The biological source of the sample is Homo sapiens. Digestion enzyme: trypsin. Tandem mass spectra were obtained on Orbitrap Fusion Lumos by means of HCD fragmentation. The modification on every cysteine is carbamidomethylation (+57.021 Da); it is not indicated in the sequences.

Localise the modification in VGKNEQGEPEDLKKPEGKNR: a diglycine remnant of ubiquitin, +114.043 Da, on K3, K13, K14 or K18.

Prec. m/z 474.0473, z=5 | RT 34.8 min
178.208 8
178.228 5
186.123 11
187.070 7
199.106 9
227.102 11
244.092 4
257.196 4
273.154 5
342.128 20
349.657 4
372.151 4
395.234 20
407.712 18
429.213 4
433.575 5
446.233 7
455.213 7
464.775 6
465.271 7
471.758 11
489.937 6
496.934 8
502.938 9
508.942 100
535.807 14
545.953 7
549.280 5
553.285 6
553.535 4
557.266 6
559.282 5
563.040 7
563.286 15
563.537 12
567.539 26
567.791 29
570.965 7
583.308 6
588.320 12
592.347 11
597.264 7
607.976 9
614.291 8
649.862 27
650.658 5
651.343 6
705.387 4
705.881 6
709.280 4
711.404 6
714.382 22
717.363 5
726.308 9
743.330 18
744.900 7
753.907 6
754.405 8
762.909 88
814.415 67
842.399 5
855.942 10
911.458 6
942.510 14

K18 accounts for y6++ at 407.712, y4 at 588.320 and y6 at 814.415, which K14 cannot do. The fragment evidence, y6++ at 407.712, y6 at 814.415 and y7 at 942.510, agrees with K18 but not with K13. Ion evidence (y12+++ at 508.942, y12++ at 762.909 and y6 at 814.415) fits K18, not K3. K18 bears the modification, and the peptide is VGKNEQGEPEDLKKPEGK[GG]NR.

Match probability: 0.99
Assignments:
y12+++	508.942
y12++	762.909
y6	814.415
y10++	649.862
y11++	714.382
y9+++	395.234
PED internal	342.128
y6++	407.712
y7	942.510
y8++	535.807
y4	588.320
EP internal	227.102
GK internal	186.123
y7++	471.758
y9++	592.347
y14++	855.942
EP-CO internal	199.106
y12-H2O++ isotope	754.405
GE internal	187.070
PEDL internal	455.213
y14+++	570.965
y15-NH3++	911.458
PEDLK internal	583.308
PEDLKK internal	711.404
y12-H2O++	753.907
y5	717.363
b8	842.399
y10+++	433.575
a3	257.196
NEQ internal	372.151
NE internal	244.092